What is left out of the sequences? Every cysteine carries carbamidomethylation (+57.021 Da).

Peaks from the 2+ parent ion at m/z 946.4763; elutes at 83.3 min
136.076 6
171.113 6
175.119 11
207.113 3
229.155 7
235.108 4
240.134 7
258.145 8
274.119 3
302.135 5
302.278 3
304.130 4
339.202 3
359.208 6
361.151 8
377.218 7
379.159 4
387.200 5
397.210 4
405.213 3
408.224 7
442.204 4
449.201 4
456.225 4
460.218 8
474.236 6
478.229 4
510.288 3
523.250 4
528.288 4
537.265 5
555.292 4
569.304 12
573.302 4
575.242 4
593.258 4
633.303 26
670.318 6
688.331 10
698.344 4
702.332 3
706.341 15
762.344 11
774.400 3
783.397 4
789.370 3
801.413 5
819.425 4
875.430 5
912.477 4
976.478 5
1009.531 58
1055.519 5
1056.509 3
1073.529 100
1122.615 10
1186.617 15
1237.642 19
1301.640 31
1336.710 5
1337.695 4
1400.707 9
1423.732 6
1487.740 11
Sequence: IGSFSVDLPTLEPM(+15.99)VDR - almost certain
Monoisotopic mass: 1890.9397 Da | Explained intensity: 79% | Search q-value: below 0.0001 | Residues the ladder does not order: I1-G2, P13-D16
Labelled peaks: 171.113 b2, 175.119 y1, 207.113 internal SF-CO, 235.108 internal SF, 240.134 b3-H2O, 258.145 b3, 302.135 internal SVD, 377.218 a4, 379.159 internal GSFS, 387.200 b4-H2O, 405.213 b4, 449.201 internal FSVD, 474.236 b5-H2O, 537.265 y9++, 569.304 y5-CH4SO, 573.302 b6-H2O, 633.303 y5, 688.331 b7-H2O, 698.344 y6-CH4SO, 706.341 b7, 762.344 y6, 801.413 b8-H2O, 819.425 b8, 875.430 y7, 912.477 y8-CH4SO, 976.478 y8, 1009.531 y9-CH4SO, 1055.519 y9-H2O, 1056.509 y9-NH3, 1073.529 y9, 1122.615 y10-CH4SO, 1186.617 y10, 1237.642 y11-CH4SO, 1301.640 y11, 1336.710 y12-CH4SO, 1400.707 y12, 1487.740 y13

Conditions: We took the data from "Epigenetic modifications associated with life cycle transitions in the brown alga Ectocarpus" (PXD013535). The biological material was derived from Ectocarpus siliculosus. Digestion protease: trypsin. Instrument = Q Exactive HF-X; fragmentation = HCD.